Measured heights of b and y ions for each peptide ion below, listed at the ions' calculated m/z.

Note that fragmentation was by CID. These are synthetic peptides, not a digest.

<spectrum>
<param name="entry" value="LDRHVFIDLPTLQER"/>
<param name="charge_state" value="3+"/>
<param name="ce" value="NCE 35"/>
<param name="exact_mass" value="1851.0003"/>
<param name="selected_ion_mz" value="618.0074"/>
<x>175.119 216.614 229.118 261.643 304.162 311.177 323.680 372.206 384.711 385.219 428.748 432.220 441.253 486.261 498.767 522.278 542.803 545.304 555.309 603.835 621.347 646.352 654.359 665.872 710.901 734.401 743.405 768.415 774.930 812.452 839.452 856.489 881.499 971.516 996.526 1084.600 1109.610 1231.668 1420.795</x>
<ab>1 1 1 1 2 1 1 47 9 7 7 5 24 1 46 3 3 9 97 9 1 9 3 1 3 1 100 6 3 1 3 9 3 12 5 4 18 1 1</ab>
<ann>"y1+" "y3++" "b2+" "b4++" "y2+" "b5++" "y5++" "y6++" "b6++" "b3+" "y7++" "y3+" "b7++" "y8++" "b8++" "b4+" "y9++" "y4+" "b9++" "b10++" "b5+" "y5+" "b11++" "y11++" "b12++" "y12++" "y6+" "b6+" "b13++" "y13++" "b14++" "y7+" "b7+" "y8+" "b8+" "y9+" "b9+" "y10+" "b12+"</ann>
</spectrum>

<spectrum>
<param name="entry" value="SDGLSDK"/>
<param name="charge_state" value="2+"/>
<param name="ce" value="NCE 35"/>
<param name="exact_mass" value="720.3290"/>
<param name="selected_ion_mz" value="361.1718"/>
<x>147.113 203.066 231.632 260.088 260.142 262.140 317.656 349.172 373.172 460.204 462.256 519.277 575.231 634.304</x>
<ab>1 57 1 10 10 7 1 76 10 4 8 100 2 6</ab>
<ann>"y1+" "b2+" "y4++" "b3+" "y5++" "y2+" "y6++" "y3+" "b4+" "b5+" "y4+" "y5+" "b6+" "y6+"</ann>
</spectrum>

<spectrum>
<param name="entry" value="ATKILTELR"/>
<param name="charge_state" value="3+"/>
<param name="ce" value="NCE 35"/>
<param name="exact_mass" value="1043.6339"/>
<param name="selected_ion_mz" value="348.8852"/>
<x>144.605 173.092 175.119 207.639 209.126 259.650 264.181 288.203 301.187 314.705 316.192 372.734 379.226 414.271 417.246 435.768 436.782 487.306 518.293 527.355 628.403 631.377 744.461 757.445</x>
<ab>1 16 4 1 1 24 10 23 12 18 3 1 15 5 32 1 100 37 24 11 2 2 2 1</ab>
<ann>"y2++" "b2+" "y1+" "b4++" "y3++" "y4++" "b5++" "y2+" "b3+" "b6++" "y5++" "y6++" "b7++" "b4+" "y3+" "b8++" "y7++" "y8++" "y4+" "b5+" "b6+" "y5+" "y6+" "b7+"</ann>
</spectrum>

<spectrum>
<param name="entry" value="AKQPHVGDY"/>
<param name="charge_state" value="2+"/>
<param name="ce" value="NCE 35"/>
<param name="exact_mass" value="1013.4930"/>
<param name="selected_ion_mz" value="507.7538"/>
<x>182.081 200.139 213.129 297.108 328.198 331.193 344.158 354.130 359.703 417.217 425.251 453.198 472.235 562.310 590.257 661.378 687.310 718.399 815.368 833.426</x>
<ab>53 16 2 5 20 3 4 4 2 100 26 27 56 17 10 14 51 5 26 12</ab>
<ann>"y1+" "b2+" "b4++" "y2+" "b3+" "b6++" "y6++" "y3+" "b7++" "b8++" "b4+" "y4+" "y8++" "b5+" "y5+" "b6+" "y6+" "b7+" "y7+" "b8+"</ann>
</spectrum>

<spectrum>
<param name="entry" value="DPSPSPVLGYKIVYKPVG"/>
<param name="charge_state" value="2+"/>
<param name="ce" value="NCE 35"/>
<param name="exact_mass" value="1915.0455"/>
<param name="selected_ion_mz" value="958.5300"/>
<x>272.160 300.119 397.172 400.255 484.204 562.329 563.319 571.298 581.257 618.871 627.840 662.387 668.405 677.374 680.325 716.932 758.906 760.448 775.471 793.409 808.974 822.953 850.430 852.490 871.480 901.017 903.566 921.014 1013.494 1066.630 1123.651 1141.589 1236.735 1254.673 1335.803 1353.741 1432.856 1516.805 1519.888 1616.941 1644.900 1703.973</x>
<ab>1 1 1 1 1 1 1 1 1 1 1 2 1 1 1 2 2 1 1 2 11 6 1 7 2 100 1 4 1 1 3 1 2 1 1 4 3 4 1 1 4 1</ab>
<ann>"y3+" "b3+" "b4+" "y4+" "b5+" "y10++" "y5+" "b11++" "b6+" "y11++" "b12++" "y6+" "y12++" "b13++" "b7+" "y13++" "b14++" "y14++" "y7+" "b8+" "y15++" "b15++" "b9+" "y16++" "b16++" "y17++" "y8+" "b17++" "b10+" "y9+" "y10+" "b11+" "y11+" "b12+" "y12+" "b13+" "y13+" "b14+" "y14+" "y15+" "b15+" "y16+"</ann>
</spectrum>

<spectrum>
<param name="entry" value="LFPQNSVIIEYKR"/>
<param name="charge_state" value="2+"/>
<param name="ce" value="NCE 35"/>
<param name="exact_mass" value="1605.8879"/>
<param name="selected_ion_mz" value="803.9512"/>
<x>261.160 303.214 358.213 411.248 466.277 486.271 504.298 561.319 595.320 600.314 625.349 673.875 687.346 708.404 747.409 786.414 821.488 899.499 920.556 1007.588 1012.583 1121.631 1141.625 1249.690 1304.688 1346.743 1432.783</x>
<ab>1 1 1 1 1 1 1 1 2 1 2 100 1 2 6 8 3 1 2 2 1 4 1 1 1 5 1</ab>
<ann>"b2+" "y2+" "b3+" "y6++" "y3+" "b4+" "y8++" "y9++" "y4+" "b5+" "y10++" "y11++" "b6+" "y5+" "y12++" "b7+" "y6+" "b8+" "y7+" "y8+" "b9+" "y9+" "b10+" "y10+" "b11+" "y11+" "b12+"</ann>
</spectrum>

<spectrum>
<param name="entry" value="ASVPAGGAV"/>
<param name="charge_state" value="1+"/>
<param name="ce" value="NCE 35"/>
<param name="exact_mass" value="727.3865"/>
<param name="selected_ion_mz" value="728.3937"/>
<x>246.145 258.145 303.166 355.198 374.203 426.235 471.256 483.256 540.278 570.325 611.315 657.357</x>
<ab>1 1 1 1 1 2 100 2 3 11 16 1</ab>
<ann>"y3+" "b3+" "y4+" "b4+" "y5+" "b5+" "y6+" "b6+" "b7+" "y7+" "b8+" "y8+"</ann>
</spectrum>

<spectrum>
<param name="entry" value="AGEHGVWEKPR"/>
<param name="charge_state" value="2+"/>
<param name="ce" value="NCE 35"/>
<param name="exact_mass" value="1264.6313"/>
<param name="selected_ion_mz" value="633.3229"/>
<x>226.598 258.108 272.172 276.132 369.172 395.167 400.267 407.732 433.693 436.243 452.189 504.772 529.309 546.267 551.257 569.294 597.804 715.389 737.337 814.457 866.379 871.478 994.474 1008.537 1091.527 1137.580</x>
<ab>1 2 15 5 1 19 36 1 3 3 12 100 21 1 32 6 14 58 11 18 33 72 13 7 4 1</ab>
<ann>"b5++" "b3+" "y2+" "b6++" "b7++" "b4+" "y3+" "y6++" "b8++" "y7++" "b5+" "y8++" "y4+" "b10++" "b6+" "y9++" "y10++" "y5+" "b7+" "y6+" "b8+" "y7+" "b9+" "y8+" "b10+" "y9+"</ann>
</spectrum>

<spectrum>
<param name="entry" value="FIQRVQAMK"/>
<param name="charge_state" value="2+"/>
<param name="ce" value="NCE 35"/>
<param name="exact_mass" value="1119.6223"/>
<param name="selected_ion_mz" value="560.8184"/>
<x>239.128 261.160 273.163 278.153 322.698 349.190 366.713 389.218 422.245 430.742 477.249 487.284 545.319 576.317 644.388 732.419 772.446 843.484 860.477 973.561 974.524</x>
<ab>1 11 2 11 2 28 2 11 20 23 14 30 43 11 21 21 48 87 48 16 100</ab>
<ann>"y4++" "b2+" "b4++" "y2+" "b5++" "y3+" "y6++" "b3+" "b7++" "y7++" "y4+" "y8++" "b4+" "y5+" "b5+" "y6+" "b6+" "b7+" "y7+" "y8+" "b8+"</ann>
</spectrum>

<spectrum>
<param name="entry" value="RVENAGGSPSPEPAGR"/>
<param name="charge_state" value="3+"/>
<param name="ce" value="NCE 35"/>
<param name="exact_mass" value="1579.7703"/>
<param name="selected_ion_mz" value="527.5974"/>
<x>152.092 175.119 200.619 232.140 256.177 285.653 303.178 313.666 314.164 342.675 357.182 385.219 400.230 405.709 434.717 449.225 477.736 499.262 506.246 529.273 541.765 570.299 591.281 598.786 626.326 627.321 639.807 675.326 684.342 703.837 712.842 713.358 771.374 810.410 868.427 897.442 954.464 955.459 1011.485 1052.512 1181.555</x>
<ab>1 1 2 1 1 1 1 1 23 1 1 1 9 100 1 3 1 1 1 1 1 2 2 1 22 9 1 1 7 1 1 6 52 18 1 1 1 4 1 1 1</ab>
<ann>"y3++" "y1+" "y4++" "y2+" "b2+" "b5++" "y3+" "y6++" "b6++" "b7++" "y7++" "b3+" "y4+" "y8++" "b9++" "y9++" "y10++" "b4+" "y11++" "y5+" "y12++" "b5+" "b12++" "y13++" "y6+" "b6+" "b13++" "b14++" "b7+" "b15++" "y15++" "y7+" "b8+" "y8+" "b9+" "y9+" "y10+" "b10+" "y11+" "b11+" "b12+"</ann>
</spectrum>

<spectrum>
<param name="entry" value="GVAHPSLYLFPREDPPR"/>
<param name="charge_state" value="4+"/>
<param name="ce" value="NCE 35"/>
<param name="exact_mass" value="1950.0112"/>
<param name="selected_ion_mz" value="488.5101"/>
<x>157.097 175.119 183.100 185.116 228.134 257.137 272.172 275.143 289.487 307.151 331.685 338.510 365.193 369.224 376.205 385.201 413.216 430.559 433.728 446.915 462.246 468.254 469.758 484.251 497.265 507.262 528.272 529.616 543.293 549.278 563.804 575.302 591.819 592.974 613.294 645.336 662.362 701.878 734.391 745.394 769.395 793.920 825.425 840.431 862.449 866.448 897.968 938.509 947.502 1085.578 1126.600 1182.631</x>
<ab>7 6 8 10 4 1 4 2 3 2 12 16 5 45 24 5 59 53 100 14 10 21 48 1 3 93 8 14 44 7 73 16 7 6 7 51 27 12 4 2 1 11 17 1 2 1 1 9 1 1 1 1</ab>
<ann>"b2+" "y1+" "b4++" "y3++" "b3+" "y6+++" "y2+" "b6++" "y7+++" "y5++" "b7++" "y8+++" "b4+" "y3+" "y9+++" "y6++" "b8++" "y10+++" "y7++" "b12+++" "b5+" "y11+++" "b9++" "y4+" "y12+++" "y8++" "b14+++" "y13+++" "b10++" "b6+" "y9++" "y14+++" "b11++" "b16+++" "y5+" "y10++" "b7+" "y11++" "b13++" "y12++" "y6+" "y13++" "b8+" "b15++" "y14++" "y7+" "y15++" "b9+" "y16++" "b10+" "y9+" "b11+"</ann>
</spectrum>

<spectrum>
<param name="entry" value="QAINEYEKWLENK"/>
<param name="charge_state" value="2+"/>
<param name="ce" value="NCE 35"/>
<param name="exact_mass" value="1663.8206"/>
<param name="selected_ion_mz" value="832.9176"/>
<x>261.156 313.187 390.198 409.232 427.230 503.282 555.285 556.273 638.322 676.828 689.362 719.336 733.370 759.865 768.888 817.457 848.378 946.499 976.473 1109.563 1162.553 1238.605 1275.637 1352.648 1404.679 1465.732 1518.722 1536.769</x>
<ab>37 17 25 7 5 45 4 6 3 38 90 11 100 49 42 97 19 48 17 79 22 29 34 57 43 16 5 4</ab>
<ann>"y2+" "b3+" "y3+" "y6++" "b4+" "y4+" "y8++" "b5+" "b10++" "y10++" "y5+" "b6+" "y11++" "b12++" "y12++" "y6+" "b7+" "y7+" "b8+" "y8+" "b9+" "y9+" "b10+" "y10+" "b11+" "y11+" "b12+" "y12+"</ann>
</spectrum>

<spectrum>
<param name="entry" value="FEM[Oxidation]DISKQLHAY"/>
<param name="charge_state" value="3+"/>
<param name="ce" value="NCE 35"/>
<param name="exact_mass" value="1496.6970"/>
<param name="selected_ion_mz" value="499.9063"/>
<x>182.081 253.118 277.118 316.164 380.211 390.177 423.727 424.154 434.199 480.269 498.229 503.261 537.783 539.181 554.771 611.300 623.300 631.320 652.265 658.819 675.822 739.297 759.415 846.447 867.392 959.531 995.450 1074.558 1108.534</x>
<ab>32 16 21 2 8 13 18 18 7 64 1 1 8 19 1 100 37 14 5 26 67 4 2 4 2 1 1 1 2</ab>
<ann>"y1+" "y2+" "b2+" "y5++" "y6++" "y3+" "y7++" "b3+" "b7++" "y8++" "b8++" "y4+" "y9++" "b4+" "b9++" "y10++" "b10++" "y5+" "b5+" "b11++" "y11++" "b6+" "y6+" "y7+" "b7+" "y8+" "b8+" "y9+" "b9+"</ann>
</spectrum>

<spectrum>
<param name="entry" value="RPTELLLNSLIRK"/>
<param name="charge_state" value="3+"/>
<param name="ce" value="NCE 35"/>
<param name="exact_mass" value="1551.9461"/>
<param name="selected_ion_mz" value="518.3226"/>
<x>147.113 208.653 254.161 265.195 299.171 303.214 308.711 355.209 355.713 365.732 412.255 416.298 422.274 469.277 478.816 484.251 512.793 529.382 535.358 569.335 597.336 616.414 625.877 650.403 698.930 703.928 710.420 730.457 823.504 843.541 937.547 956.625 1024.579 1137.663 1250.747 1299.799 1396.852</x>
<ab>1 1 2 1 6 7 8 1 19 18 20 31 17 9 6 14 34 21 4 2 47 42 1 2 12 24 100 68 32 15 4 1 4 1 1 1 1</ab>
<ann>"y1+" "y3++" "b2+" "y4++" "b5++" "y2+" "y5++" "b3+" "b6++" "y6++" "b7++" "y3+" "y7++" "b8++" "y8++" "b4+" "b9++" "y4+" "y9++" "b10++" "b5+" "y5+" "b11++" "y11++" "y12++" "b12++" "b6+" "y6+" "b7+" "y7+" "b8+" "y8+" "b9+" "b10+" "b11+" "y11+" "y12+"</ann>
</spectrum>